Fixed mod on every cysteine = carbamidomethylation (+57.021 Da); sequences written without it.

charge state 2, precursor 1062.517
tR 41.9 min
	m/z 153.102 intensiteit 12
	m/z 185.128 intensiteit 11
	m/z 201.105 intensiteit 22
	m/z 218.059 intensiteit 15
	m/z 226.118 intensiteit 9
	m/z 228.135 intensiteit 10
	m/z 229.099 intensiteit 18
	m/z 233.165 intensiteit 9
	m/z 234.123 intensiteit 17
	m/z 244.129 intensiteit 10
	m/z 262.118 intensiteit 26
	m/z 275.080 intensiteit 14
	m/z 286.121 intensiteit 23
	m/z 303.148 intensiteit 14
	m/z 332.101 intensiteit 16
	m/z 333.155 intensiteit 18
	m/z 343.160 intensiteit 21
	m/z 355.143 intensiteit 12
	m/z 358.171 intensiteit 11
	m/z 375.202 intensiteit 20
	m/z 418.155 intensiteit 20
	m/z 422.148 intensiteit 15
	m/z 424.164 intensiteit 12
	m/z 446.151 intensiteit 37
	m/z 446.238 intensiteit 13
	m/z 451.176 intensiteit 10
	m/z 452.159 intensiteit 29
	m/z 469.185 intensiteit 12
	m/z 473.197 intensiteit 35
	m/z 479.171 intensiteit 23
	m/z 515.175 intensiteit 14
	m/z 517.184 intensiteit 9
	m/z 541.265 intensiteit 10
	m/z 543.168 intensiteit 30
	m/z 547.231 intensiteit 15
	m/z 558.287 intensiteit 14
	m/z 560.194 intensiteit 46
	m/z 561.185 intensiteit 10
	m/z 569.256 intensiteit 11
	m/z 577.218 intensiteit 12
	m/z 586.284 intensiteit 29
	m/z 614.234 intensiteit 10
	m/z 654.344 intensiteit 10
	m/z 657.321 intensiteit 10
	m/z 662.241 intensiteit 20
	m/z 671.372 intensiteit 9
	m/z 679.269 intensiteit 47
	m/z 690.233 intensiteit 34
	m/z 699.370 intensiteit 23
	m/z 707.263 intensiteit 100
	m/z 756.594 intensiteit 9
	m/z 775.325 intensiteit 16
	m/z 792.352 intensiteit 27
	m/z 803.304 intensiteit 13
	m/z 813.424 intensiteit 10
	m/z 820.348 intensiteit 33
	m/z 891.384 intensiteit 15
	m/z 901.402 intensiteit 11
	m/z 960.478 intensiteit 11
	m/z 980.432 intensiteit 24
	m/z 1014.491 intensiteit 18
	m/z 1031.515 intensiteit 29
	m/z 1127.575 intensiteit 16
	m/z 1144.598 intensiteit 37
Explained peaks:
  980.432 y9
  244.129 b2
  358.171 b3
  473.197 b4
  586.284 b5
  699.370 b6
  960.478 b8
  1031.515 b9
  1144.598 b10
  226.118 b2-H2O
  569.256 b5-NH3
  1014.491 b9-NH3
  1127.575 b10-NH3
  558.287 a5
  671.372 a6
  286.121 int(PMG)
  332.101 int(GCN)
  333.155 int(NFA)
  343.160 int(NDI)
  375.202 int(LNF)
  422.148 int(CNF)
  446.151 int(PMGC)
  446.238 int(LNFA)
  479.171 int(GCNF)
  560.194 int(PMGCN)
  707.263 int(PMGCNF)
Best hit: DKNDILNFAIPMGCNFIAA (99%)
PTMs: only the fixed ones
Elemental formula: C94H146N24O28S2
Theoretical neutral mass: 2123.0180 Da
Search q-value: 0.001
Taxon: Plasmodium falciparum
Observed mass: 2123.019 Da
Specificity: one end was not made by the enzyme
Order taken from the database: D1-K2, N7-F8, P11-A19

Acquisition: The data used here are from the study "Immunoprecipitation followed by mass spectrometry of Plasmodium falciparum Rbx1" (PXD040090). Material from Plasmodium falciparum 3D7 was analysed. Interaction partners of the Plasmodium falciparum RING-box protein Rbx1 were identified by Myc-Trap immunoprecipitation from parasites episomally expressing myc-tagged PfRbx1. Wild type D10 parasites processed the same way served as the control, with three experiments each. Parasite lysates (NP-40) immunoprecipitated with Myc-Trap beads; eluates stacked on SDS-PAGE, in-gel trypsin digestion; LC-MS/MS on Q Exactive HF with HCD fragmentation. Proteolysis: trypsin. For these measurements the instrument was Q Exactive HF and fragmentation was done by HCD.